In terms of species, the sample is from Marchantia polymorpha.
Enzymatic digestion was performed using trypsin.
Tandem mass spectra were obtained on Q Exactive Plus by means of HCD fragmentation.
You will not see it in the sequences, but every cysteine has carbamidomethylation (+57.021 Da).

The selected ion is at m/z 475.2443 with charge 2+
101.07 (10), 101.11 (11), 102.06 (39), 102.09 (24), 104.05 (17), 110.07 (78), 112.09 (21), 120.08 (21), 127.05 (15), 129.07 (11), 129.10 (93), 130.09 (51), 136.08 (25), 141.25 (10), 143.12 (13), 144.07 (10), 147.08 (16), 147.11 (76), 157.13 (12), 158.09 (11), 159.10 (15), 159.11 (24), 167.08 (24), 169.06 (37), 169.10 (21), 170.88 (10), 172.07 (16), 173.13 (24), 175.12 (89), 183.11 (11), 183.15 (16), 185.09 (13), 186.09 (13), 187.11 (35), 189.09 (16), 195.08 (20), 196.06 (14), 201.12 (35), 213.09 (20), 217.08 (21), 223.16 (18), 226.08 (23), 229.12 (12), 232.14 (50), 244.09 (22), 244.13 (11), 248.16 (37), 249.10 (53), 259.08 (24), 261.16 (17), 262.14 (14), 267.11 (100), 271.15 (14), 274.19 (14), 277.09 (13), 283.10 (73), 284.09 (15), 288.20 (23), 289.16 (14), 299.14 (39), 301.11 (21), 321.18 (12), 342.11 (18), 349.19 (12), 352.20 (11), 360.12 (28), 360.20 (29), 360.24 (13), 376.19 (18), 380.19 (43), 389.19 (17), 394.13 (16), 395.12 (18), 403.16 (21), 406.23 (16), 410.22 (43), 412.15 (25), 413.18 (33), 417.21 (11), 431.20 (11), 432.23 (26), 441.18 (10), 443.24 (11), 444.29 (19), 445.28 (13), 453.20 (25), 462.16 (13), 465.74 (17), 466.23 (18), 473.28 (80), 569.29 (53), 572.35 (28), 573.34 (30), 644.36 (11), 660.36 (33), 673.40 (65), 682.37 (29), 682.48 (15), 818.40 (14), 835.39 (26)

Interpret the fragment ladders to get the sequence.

The precursor's neutral mass is 948.474 Da, given m/z 475.2443 and charge 2+.

y series, C-terminal residue first, counted from water plus a proton (19.018):
y1 175.12: +156.10 = R
y2 232.14: +57.02 = G
y3 360.20: +128.06 = Q
y4 473.28: +113.08 = L/I
y5 572.35: +99.07 = V
y6 673.40: +101.05 = T
Last y ion to MH+: 276.08 = a gap, perhaps E + M(+15.99)

So far the sequence reads (276.08 Da)TVLQGR, with masses in place of the unread parts. L is written for L/I.

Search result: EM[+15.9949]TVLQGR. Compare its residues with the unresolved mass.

Gap 276.08 -> EM[+15.9949] (276.078)
Peptide mass: 948.470 Da (calculated).

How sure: secure
Fragment ions:
- 101.07: immonium Q
- 102.06: a1
- 104.05: immonium M
- 112.09: immonium R-NH3
- 158.09: y1-NH3
- 175.12: y1
- 213.09: b2-CH4SO
- 232.14: y2
- 259.08: b2-H2O
- 277.09: b2
- 360.12: b3-H2O
- 360.20: y3
- 473.28: y4
- 572.35: y5
- 673.40: y6